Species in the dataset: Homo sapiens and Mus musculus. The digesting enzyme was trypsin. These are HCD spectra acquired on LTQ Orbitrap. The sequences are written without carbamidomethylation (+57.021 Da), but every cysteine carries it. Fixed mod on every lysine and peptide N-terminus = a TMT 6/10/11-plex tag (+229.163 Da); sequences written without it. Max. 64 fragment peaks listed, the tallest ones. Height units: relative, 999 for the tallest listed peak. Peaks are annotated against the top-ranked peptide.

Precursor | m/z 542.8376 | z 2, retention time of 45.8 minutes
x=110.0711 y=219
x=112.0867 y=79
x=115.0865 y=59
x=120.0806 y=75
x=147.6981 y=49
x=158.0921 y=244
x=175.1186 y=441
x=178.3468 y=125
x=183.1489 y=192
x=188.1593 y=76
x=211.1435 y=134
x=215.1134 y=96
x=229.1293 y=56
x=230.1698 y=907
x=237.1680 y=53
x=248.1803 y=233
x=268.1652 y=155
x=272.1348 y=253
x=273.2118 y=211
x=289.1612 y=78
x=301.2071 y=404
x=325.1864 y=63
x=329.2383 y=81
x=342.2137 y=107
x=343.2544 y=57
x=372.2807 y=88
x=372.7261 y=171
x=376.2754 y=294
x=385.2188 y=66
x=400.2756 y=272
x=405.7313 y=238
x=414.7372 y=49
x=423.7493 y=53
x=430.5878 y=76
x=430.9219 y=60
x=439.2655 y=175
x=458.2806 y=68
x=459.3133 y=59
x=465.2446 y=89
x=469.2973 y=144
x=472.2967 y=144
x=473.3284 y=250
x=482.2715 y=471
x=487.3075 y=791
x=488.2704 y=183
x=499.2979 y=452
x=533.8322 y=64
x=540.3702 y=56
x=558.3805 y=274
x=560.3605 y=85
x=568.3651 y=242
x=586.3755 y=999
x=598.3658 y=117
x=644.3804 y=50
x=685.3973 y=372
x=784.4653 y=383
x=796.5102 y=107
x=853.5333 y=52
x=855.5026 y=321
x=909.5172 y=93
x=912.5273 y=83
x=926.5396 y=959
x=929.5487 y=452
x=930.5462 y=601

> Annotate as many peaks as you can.
175.1186 (y1), 289.1612 (y3), 499.2979 (y5), 598.3658 (y6), 685.3973 (y7), 784.4653 (y8), 301.2071 (b1), 400.2756 (b2), 487.3075 (b3), 586.3755 (b4), 796.5102 (b6), 853.5333 (b7), 158.0921 (y1-NH3), 215.1134 (y2-NH3), 272.1348 (y3-NH3), 385.2188 (y4-NH3), 482.2715 (y5-NH3), 469.2973 (b3-H2O), 568.3651 (b4-H2O), 273.2118 (a1), 372.2807 (a2), 459.3133 (a3), 558.3805 (a4), 533.8322 (p-H2O++), 183.1489 (int PL-CO), 211.1435 (int PL), 268.1652 (int PLG), 325.1864 (int PLGG), 112.0867 (R-NH3 immonium), 230.1698 (cleaved tag)

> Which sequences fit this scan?
AVSVPLGGR (high, 99%)

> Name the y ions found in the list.
y1, y3, y5, y6, y7 and y8.

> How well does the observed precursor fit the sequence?
The error is +0.3 ppm relative to the theoretical m/z of 542.8374.

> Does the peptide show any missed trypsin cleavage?
No missed cleavages.

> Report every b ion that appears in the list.
b1, b2, b3, b4, b6 and b7.